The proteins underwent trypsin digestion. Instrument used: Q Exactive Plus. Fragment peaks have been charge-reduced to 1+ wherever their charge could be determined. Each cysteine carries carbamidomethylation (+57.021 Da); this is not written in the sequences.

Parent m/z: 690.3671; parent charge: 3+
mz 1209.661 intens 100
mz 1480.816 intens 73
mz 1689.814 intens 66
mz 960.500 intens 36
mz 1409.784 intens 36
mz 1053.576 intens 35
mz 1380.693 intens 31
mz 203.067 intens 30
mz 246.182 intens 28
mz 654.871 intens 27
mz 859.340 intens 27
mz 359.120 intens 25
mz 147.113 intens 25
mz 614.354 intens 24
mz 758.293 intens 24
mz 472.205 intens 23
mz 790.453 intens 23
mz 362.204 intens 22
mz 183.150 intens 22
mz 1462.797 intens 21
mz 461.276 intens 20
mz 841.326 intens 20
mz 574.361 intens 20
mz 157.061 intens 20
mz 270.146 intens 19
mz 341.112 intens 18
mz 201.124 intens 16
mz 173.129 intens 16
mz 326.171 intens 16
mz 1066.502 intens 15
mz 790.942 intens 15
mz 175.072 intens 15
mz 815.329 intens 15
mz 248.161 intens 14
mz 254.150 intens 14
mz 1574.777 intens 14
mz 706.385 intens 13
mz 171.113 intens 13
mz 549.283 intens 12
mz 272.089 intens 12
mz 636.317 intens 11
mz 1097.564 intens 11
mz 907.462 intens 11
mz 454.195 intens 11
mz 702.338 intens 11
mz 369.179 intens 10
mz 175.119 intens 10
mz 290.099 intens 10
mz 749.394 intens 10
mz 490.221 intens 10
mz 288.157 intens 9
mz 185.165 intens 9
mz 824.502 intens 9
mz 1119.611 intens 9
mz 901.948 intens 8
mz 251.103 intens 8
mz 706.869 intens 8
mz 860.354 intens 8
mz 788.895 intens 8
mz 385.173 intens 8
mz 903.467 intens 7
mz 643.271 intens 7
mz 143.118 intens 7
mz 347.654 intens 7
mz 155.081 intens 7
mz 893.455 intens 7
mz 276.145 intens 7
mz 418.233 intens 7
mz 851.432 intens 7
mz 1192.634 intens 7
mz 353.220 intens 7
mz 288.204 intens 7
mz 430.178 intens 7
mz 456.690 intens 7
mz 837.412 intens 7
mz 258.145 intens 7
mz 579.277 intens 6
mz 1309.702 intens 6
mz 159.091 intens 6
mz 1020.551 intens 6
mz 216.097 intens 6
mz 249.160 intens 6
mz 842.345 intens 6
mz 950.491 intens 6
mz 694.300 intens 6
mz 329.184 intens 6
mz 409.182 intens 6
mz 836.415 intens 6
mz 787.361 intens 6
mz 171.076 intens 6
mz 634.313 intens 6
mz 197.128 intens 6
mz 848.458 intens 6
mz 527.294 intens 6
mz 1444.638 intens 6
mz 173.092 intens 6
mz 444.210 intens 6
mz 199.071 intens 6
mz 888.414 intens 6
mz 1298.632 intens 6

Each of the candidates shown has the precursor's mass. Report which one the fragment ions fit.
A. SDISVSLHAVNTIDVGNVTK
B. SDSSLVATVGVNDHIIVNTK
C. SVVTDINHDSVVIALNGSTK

Candidate B.

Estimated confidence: firm
Peak annotations:
147.113: y1
248.161: y2
362.204: y3
461.276: y4
574.361: y5
824.502: y7
1053.576: y9
527.294: y9^2
1209.661: y11
654.871: y12^2
1409.784: y13
1480.816: y14
790.453: y15^2
203.067: b2
290.099: b3
490.221: b5
173.092: y3-NH3^2
1192.634: y11-NH3
1462.797: y14-H2O
272.089: b3-H2O
359.120: b4-H2O
472.205: b5-H2O
175.072: a2
258.145: internal-TVG
270.146: internal-SSL-H2O
288.157: internal-SSL
329.184: internal-ATVG